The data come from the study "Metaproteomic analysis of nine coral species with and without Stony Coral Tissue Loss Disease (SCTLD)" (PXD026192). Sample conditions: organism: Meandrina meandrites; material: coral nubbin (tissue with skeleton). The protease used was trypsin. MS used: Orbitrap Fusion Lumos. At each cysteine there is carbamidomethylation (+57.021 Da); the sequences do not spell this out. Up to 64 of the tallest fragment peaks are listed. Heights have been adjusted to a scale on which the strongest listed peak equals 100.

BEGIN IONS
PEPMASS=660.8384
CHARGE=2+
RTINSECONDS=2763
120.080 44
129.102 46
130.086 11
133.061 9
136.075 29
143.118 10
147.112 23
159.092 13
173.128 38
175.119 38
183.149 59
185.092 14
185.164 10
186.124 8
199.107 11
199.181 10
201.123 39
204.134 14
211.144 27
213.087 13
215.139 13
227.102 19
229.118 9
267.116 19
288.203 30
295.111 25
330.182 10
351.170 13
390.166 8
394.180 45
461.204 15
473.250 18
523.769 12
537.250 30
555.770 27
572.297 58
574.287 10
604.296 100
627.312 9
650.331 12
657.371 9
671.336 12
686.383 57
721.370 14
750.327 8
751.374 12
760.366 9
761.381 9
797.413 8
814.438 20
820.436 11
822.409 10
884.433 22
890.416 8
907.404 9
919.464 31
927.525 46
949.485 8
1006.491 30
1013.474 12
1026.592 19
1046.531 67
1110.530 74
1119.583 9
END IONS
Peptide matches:
* LPPEYAIWM(ox)GK [0.99]
Elemental formula: C63H93N13O16S
Matched intensity: 52%
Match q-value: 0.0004
Peak identities: 129.102: y1-H2O+, 130.086: y1-NH3+, 136.075: Imm-Y, 147.112: y1+, 159.092: Imm-W, 183.149: a2+, 186.124: y2-H2O+, 204.134: y2+, 211.144: b2+, 351.170: y3+, 390.166: PEY internal, 461.204: PEYA internal, 473.250: y4-CH4SO+, 523.769: y9-CH4SO++, 537.250: y4+, 555.770: y9++, 572.297: y10-CH4SO++, 574.287: PEYAI internal, 604.296: y10++, 650.331: y5+, 657.371: y6-CH4SO+, 671.336: b6+, 721.370: y6+, 760.366: PEYAIW internal, 820.436: y7-CH4SO+, 884.433: y7+, 1013.474: y8+, 1046.531: y9-CH4SO+, 1110.530: y9+